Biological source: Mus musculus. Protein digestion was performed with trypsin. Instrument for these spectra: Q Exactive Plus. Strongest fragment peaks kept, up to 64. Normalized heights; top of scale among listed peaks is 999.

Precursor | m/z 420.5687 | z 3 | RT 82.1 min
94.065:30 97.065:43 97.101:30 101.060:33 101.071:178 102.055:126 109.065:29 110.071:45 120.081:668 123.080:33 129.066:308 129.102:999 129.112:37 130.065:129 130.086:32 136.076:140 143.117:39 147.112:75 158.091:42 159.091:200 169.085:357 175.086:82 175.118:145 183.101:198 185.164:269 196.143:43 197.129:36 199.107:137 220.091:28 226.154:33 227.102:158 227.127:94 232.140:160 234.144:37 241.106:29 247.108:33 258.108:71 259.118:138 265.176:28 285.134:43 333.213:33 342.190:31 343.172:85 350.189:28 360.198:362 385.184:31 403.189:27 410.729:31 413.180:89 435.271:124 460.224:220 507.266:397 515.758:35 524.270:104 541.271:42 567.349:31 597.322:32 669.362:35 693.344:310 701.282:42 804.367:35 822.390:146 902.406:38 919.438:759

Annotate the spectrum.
{"imm Q": 101.071, "imm E": 102.055, "imm F": 120.081, "imm R": 129.112, "y1-NH3": 158.091, "imm W": 159.091, "y1": 175.118, "a2": 185.164, "PE-CO internal": 199.107, "KP internal": 226.154, "PE internal": 227.102, "y2": 232.140, "y3-H2O": 342.190, "y3-NH3": 343.172, "y3": 360.198, "PEW internal": 413.180, "y7^2+": 460.224, "y4": 507.266, "y8-NH3^2+": 515.758, "y8^2+": 524.270, "KPEW internal": 541.271, "b5": 567.349, "y5": 693.344, "y6": 822.390, "y7-NH3": 902.406, "y7": 919.438}

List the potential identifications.
VLKPEWFQGR
Est. probability: 0.99

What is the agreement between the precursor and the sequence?
The m/z calculates to 420.5680, so the error is +1.6 ppm.

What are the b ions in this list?
b5.